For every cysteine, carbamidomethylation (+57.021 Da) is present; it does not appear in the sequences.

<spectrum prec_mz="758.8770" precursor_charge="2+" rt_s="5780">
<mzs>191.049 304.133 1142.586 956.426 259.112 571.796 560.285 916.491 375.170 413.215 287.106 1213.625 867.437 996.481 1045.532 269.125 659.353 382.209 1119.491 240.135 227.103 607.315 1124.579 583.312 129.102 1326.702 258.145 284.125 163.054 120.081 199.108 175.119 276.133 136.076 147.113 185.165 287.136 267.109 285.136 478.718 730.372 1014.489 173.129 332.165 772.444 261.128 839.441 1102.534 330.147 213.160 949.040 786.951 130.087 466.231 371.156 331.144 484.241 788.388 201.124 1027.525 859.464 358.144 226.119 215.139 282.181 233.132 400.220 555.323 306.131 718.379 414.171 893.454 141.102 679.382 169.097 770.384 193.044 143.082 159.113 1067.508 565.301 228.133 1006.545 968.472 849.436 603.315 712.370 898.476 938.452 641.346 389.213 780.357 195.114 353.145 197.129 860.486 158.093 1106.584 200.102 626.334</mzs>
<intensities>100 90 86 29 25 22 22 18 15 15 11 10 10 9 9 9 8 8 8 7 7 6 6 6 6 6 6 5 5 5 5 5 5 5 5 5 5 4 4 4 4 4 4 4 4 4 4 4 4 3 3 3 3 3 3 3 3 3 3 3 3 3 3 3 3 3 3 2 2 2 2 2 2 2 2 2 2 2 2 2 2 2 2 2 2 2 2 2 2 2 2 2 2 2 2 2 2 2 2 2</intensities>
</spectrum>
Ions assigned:
147.113: y1
413.215: y3
560.285: y4
659.353: y5
772.444: y6
859.464: y7
916.491: y8
1045.532: y9
1142.586: y10
571.796: y10^2
1213.625: y11
607.315: y11^2
1326.702: y12
191.049: b1
304.133: b2
375.170: b3
129.102: y1-H2O
130.087: y1-NH3
258.145: y2-H2O
641.346: y5-H2O
898.476: y8-H2O
1027.525: y9-H2O
1124.579: y10-H2O
240.135: b2-CH4SO
163.054: a1
141.102: int. AP-CO
169.097: int. AP
173.129: int. SL-CO
185.165: int. LV-CO
199.108: int. PE-CO
201.124: int. SL
213.160: int. LV
227.103: int. PE
267.109: int. HE
282.181: int. IAP
284.125: int. PEG
285.136: int. FH
371.156: int. PEGS
484.241: int. PEGSL
583.312: int. PEGSLV
120.081: F immonium
Peptide candidates:
1. (carb)-M(ox)IAPEGSLVFHEK: very high
Modifications: carbamylation on the N-terminus and oxidation on M1
Backbone bonds with an ion: 11 of 12
Neutral mass: 1515.739 Da

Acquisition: Taxonomy: Homo sapiens. The proteins were cleaved with trypsin. Ions fragmented via HCD.